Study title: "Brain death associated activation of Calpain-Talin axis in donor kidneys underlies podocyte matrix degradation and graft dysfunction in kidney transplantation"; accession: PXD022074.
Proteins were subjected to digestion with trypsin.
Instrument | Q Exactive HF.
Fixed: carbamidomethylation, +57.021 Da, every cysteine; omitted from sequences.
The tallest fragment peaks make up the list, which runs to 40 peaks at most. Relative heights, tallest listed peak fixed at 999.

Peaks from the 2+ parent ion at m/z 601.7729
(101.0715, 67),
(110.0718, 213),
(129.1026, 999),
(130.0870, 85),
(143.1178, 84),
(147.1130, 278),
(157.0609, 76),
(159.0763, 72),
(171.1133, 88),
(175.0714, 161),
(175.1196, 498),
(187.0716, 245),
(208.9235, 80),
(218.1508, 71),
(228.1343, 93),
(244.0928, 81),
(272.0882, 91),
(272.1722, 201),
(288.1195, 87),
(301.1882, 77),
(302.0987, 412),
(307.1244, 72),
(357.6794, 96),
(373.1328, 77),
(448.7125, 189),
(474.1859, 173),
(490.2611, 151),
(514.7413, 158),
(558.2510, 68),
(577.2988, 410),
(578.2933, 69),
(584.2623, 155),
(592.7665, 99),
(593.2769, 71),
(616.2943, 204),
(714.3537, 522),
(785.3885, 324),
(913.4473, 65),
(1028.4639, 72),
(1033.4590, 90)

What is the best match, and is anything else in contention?
SSDQAHSSVER 99%

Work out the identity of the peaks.
- imm. Q, 101.0715
- imm. H, 110.0718
- b2-H2O, 157.0609
- b2, 175.0714
- y1, 175.1196
- internal-DQ, 244.0928
- b3-H2O, 272.0882
- y6 2+, 357.6794
- y8-NH3 2+, 448.7125
- y4, 490.2611
- y9 2+, 514.7413
- y10 2+, 558.2510
- y5, 577.2988
- precursor-H2O 2+, 592.7665
- y6, 714.3537
- y7, 785.3885
- y8, 913.4473
- y9, 1028.4639

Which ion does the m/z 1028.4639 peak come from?
m/z 1028.4639 corresponds to y9, i.e. the last 9 residues (DQAHSSVER), charge 1+.

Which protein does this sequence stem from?
Aromatic-L-amino-acid decarboxylase (DDC, P20711), residues 187 to 197.

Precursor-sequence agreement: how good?
We calculate m/z 601.7734, so the error is -0.9 ppm.